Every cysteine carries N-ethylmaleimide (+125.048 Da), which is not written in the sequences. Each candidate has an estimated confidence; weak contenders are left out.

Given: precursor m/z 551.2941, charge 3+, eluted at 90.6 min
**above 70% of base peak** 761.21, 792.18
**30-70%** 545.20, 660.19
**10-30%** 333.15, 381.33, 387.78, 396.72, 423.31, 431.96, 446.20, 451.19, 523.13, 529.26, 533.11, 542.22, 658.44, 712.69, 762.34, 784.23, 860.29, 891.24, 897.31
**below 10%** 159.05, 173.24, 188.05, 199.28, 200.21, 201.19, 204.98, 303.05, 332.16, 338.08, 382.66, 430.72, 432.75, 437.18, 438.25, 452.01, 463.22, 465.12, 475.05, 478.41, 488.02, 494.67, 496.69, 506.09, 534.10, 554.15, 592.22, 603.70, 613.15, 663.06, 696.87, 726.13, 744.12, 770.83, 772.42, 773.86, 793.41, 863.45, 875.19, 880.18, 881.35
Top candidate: TVHLPDEVTDVLWK (almost certain)
Modified residues: none; Molecular formula: C76H118N18O23; Theoretical neutral mass: 1650.8617 Da; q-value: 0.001; Observed mass: 1650.860 Da
Peak annotations:
imm W: 159.05
y2+: 333.15
b3+: 338.08
y6++: 381.33
b7++: 396.72
y7++: 430.72
y3+ or b8++: 446.20
b4+: 451.19
b9++: 496.69
y4+: 545.20
b10++: 554.15
b11++: 603.70
y5+: 660.19
b6+: 663.06
y12++: 726.13
y6+: 761.21
y6+ isotope: 762.34
b7+: 792.18
y7+: 860.29
b8+: 891.24

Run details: Proteins were cut into peptides with trypsin. Instrument and fragmentation method: Orbitrap Fusion Lumos, HCD. Expect fragment mass errors of up to 0.5 m/z.